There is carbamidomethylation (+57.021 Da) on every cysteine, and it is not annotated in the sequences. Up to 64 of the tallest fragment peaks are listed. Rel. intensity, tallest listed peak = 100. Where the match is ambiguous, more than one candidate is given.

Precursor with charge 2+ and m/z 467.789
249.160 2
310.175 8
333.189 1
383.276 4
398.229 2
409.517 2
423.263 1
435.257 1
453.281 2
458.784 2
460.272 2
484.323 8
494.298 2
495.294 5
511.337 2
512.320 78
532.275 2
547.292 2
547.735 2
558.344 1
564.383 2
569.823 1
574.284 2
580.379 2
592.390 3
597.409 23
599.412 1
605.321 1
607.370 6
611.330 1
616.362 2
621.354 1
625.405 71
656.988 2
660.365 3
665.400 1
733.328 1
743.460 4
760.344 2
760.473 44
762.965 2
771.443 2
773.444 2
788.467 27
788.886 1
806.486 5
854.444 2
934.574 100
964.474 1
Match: RLIELYK
Conf.: 75%
Competing matches: none close
Annotation: p (934.574) | b4 (512.320) | b5 (625.405) | y6-H2O (760.473) | b6 (788.467) | a5 (597.409) | y2 (310.175) | a4 (484.323) | b4-NH3 (495.294) | b3 (383.276) | b6-NH3 (771.443) | p-H2O++ (458.784) | y5 (665.400) | y3 (423.263)

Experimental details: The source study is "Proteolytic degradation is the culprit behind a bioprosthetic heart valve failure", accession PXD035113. The sample originates from Homo sapiens. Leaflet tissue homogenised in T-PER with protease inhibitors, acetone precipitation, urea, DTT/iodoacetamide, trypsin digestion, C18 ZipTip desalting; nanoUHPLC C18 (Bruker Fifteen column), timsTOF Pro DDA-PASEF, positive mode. The protease here was trypsin.